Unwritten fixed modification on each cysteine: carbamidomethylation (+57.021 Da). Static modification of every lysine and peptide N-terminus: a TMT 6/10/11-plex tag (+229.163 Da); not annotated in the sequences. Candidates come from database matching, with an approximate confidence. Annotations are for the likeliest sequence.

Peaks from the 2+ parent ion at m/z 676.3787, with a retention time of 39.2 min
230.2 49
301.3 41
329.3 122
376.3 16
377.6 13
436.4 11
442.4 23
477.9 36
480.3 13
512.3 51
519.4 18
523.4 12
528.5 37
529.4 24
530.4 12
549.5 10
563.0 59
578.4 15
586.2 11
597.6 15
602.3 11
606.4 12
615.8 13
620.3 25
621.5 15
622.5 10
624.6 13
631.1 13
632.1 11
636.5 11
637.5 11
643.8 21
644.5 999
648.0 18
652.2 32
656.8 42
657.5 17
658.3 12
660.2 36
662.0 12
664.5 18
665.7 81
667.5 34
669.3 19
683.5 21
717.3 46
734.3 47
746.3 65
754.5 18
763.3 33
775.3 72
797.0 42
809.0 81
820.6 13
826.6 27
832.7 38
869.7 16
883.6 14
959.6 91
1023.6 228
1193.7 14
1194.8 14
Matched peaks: 301.3 a1; 329.3 b1; 512.3 y7 2+; 667.5 parent-H2O 2+; 1023.6 y7
Candidates:
1. VPCATAM[Oxidation]K	90%
Formula: C52[13C]8H104N12[15N]2O16S2; Calculated mass: 1350.7405 Da; Share of listed intensity explained: 16%; Cleavages seen: 1 of 7; Protein: RNA polymerase II-associated protein 1 (RPAP1, Q9BWH6); Position in protein: 616-623; Species: Homo sapiens; Measured neutral mass: 1350.743 Da; Residues whose order the peaks leave open: P2-K8

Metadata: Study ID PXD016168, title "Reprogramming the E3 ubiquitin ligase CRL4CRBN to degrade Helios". The sample was obtained from Homo sapiens. Conditions of this sample: run type: fraction series; strain: Jurkat; material: cells; health: T-cell acute lymphoblastic leukemia cell line; time: 4 hours; tmt channels: vehicle (DMSO) x3, ALV1 1 µM, ALV2 1 µM; fraction: 20. Proteins were proteolysed with trypsin. Spectra were acquired by CID fragmentation; the instrument was Orbitrap Fusion Lumos. Fragment tolerance: 0.5 m/z.